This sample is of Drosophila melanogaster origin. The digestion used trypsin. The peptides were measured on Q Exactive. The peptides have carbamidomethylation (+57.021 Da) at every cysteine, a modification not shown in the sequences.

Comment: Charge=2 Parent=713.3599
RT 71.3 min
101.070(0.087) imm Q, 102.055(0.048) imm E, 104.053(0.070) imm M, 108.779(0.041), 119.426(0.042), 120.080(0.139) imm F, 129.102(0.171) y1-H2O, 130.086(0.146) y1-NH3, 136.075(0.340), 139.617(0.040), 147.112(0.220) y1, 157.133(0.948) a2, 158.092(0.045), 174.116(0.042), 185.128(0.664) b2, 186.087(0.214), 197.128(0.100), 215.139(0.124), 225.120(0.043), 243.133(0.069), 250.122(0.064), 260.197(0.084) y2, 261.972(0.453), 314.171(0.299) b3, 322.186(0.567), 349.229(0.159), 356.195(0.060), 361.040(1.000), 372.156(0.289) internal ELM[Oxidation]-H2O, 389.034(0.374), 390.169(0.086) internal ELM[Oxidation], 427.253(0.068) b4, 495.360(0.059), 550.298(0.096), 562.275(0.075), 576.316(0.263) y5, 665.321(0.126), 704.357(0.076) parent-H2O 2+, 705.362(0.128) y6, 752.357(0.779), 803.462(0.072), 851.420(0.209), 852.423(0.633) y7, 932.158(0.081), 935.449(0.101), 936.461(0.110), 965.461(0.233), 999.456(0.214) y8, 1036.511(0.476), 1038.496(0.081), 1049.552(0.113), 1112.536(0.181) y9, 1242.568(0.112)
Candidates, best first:
1. ALELM[Oxidation]FEGQMIK: near certain, 99%
Mods: oxidation on M5; Formula: C63H104N14O19S2; Backbone bonds with an ion: 8 of 11; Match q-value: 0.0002; Precursor neutral mass: 1424.705 Da; Order not shown by the fragments: A1-L2, G8-M10